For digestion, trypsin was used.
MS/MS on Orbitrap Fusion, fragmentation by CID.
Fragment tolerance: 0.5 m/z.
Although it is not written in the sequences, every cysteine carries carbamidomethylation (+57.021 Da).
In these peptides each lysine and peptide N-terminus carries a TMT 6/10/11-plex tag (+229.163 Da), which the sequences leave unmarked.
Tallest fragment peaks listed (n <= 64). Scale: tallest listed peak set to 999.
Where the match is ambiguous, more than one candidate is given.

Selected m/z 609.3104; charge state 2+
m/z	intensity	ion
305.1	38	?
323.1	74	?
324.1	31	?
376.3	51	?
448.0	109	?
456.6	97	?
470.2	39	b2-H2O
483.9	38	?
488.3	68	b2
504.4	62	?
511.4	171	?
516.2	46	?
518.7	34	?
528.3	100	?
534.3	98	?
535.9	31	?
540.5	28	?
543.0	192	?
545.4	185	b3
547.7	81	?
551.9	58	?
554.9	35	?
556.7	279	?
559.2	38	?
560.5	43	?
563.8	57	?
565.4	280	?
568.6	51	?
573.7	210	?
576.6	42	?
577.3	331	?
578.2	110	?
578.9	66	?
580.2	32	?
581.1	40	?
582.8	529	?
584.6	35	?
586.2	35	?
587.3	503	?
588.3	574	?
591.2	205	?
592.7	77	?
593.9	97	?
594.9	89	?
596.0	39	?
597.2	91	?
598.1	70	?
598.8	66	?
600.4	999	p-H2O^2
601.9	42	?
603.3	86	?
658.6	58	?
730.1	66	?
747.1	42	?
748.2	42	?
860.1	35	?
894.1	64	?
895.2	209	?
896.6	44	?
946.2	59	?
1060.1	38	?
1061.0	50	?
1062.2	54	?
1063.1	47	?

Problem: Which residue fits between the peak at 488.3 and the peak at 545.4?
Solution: The interval measures 57.1 and matches glycine (G), residue mass 57.0.

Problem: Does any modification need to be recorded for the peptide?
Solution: No, there is none to report.

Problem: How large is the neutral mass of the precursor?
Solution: Neutral mass = 2 × (m/z − 1.00728) = 1216.606 Da.

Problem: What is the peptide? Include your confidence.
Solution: {"EEGLCQPR": "very likely"}

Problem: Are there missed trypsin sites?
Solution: None.